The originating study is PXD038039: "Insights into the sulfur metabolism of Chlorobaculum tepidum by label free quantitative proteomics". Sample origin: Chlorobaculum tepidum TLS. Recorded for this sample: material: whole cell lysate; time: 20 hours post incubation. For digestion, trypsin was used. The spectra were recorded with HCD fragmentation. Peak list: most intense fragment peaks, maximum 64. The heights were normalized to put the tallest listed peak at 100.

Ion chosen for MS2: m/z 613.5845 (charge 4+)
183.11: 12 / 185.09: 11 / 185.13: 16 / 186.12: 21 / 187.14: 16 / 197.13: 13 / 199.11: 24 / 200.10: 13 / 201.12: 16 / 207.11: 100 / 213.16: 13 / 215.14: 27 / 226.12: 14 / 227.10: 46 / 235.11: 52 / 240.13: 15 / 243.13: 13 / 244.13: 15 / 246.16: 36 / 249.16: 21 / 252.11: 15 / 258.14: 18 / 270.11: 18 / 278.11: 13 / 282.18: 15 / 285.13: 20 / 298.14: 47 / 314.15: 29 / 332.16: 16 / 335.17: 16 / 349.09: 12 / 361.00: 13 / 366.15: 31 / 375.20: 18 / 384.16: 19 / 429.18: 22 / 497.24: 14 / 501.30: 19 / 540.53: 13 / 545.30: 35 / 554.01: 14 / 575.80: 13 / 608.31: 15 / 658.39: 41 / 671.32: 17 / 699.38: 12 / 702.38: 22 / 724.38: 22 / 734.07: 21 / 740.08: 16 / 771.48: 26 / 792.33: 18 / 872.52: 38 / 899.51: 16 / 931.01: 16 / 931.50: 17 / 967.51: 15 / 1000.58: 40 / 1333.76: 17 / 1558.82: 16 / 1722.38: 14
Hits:
- YALGSVLNHVM[Oxidation]LHQTIIGLEAR 90%
Modified residues: oxidation on M11 | Chemical formula: C109H179N31O31S | Calculated monoisotopic mass: 2450.3104 Da | Mass error: -0.6 ppm | Cleavages seen: 10 of 21 | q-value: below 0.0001 | Taxon: Chlorobaculum tepidum | Observed mass: 2450.309 Da | Order not fixed by the main ion series: Y1-A2, L3-V6, L7-V10, M11-H13, G18-L19, A21-R22
Annotation: 207.11 is a2 | 235.11 is b2 | 658.39 is y6 | 1000.58 is y9 | 872.52 is y8 | 246.16 is y2 | 545.30 is y5 | 771.48 is y7 | 375.20 is y3 | 258.14 is int. LGS | 1333.76 is y12-CH4SO | 931.01 is y16++ | 244.13 is int. GSV | 240.13 is int. LGS-H2O | 226.12 is int. GSV-H2O | 699.38 is y12++